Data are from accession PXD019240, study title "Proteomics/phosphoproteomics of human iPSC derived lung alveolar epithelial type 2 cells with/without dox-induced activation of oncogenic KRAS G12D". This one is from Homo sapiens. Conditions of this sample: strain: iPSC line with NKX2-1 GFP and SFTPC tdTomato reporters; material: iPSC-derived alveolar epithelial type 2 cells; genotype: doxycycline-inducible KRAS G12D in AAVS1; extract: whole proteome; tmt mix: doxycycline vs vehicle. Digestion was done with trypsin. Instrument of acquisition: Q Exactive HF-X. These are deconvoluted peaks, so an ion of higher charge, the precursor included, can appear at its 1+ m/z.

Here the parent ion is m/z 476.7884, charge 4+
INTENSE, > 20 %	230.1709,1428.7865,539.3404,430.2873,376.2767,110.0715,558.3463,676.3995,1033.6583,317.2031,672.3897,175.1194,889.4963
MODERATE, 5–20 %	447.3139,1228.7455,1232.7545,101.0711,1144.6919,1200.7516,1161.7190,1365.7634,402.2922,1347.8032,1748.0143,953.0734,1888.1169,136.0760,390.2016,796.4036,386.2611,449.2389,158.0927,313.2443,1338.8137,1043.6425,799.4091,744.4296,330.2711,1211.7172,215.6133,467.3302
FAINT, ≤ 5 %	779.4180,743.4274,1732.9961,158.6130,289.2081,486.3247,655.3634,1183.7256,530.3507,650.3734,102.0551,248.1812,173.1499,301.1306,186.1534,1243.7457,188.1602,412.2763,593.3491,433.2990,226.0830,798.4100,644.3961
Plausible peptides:
  (tmt)-SLQNAQK(tmt)HYK(tmt)	0.99
Molecular formula: C77[13C]12H145N20[15N]3O22
Calculated mass: 1903.1248 Da
Precursor mass error: -0.2 ppm
Intensity explained: 65%
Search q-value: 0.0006
Measured neutral mass: 1903.124 Da
Assignments: Imm-Q (101.0711), Imm-H (110.0715), Imm-Y (136.0760), tag ion (230.1709), a1 (289.2081), int HY (301.1306), b1 (317.2031), y1 (376.2767), a2 (402.2922), b2-H2O (412.2763), b2 (430.2873), int QK(tmt) (486.3247), a3 (530.3507), y2 (539.3404), b3 (558.3463), a4 (644.3961), b4-NH3 (655.3634), b4 (672.3897), y3 (676.3995), b5 (743.4274), y4 (1033.6583), y5-NH3 (1144.6919), y5 (1161.7190), a7 (1200.7516), b7-NH3 (1211.7172), b7 (1228.7455), y6 (1232.7545), b8-H2O (1347.8032)